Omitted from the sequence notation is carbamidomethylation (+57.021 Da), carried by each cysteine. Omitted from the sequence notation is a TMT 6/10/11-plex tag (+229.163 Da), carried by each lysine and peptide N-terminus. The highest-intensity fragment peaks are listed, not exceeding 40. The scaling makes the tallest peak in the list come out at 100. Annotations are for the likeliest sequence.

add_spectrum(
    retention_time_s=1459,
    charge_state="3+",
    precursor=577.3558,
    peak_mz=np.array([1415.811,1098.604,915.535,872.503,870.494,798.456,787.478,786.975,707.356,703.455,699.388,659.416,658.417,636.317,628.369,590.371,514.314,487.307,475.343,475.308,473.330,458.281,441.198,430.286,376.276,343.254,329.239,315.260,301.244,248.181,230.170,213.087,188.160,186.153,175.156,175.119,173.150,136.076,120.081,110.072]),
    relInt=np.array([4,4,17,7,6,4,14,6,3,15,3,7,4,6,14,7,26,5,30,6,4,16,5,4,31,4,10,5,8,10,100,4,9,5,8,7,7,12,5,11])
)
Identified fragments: 376.28 [y(1) +K] | 475.34 [y(2) +V] | 590.37 [y(3) +D] | 703.46 [y(4) +I] | 915.54 [y(6) +PD] | 329.24 [b(1) +V] | 458.28 [b(2) +E] | 514.31 [b(5) 2+ +KPD] | 628.37 [b(7) 2+ +ID] | 301.24 [a(1)] | 430.29 [a(2)] | 441.20 [PDID internal] | 699.39 [EKPD internal] | 230.17 [cleaved tag]
Possible peptides: {"VEKPDIDVK": "99%"}
Mods: only the fixed ones
Error: -8.0 ppm
Explained intensity: 63%
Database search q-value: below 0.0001
Organism: Danio rerio
Precursor neutral mass: 1729.046 Da
Stretches of unproven order: P4-D5

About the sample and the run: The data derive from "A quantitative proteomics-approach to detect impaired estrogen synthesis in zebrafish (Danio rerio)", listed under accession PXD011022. Sample species: Danio rerio. Experimental condition: material: testis; time: 21 days exposure. Proteins were proteolysed with trypsin. Note that the instrument was Q Exactive.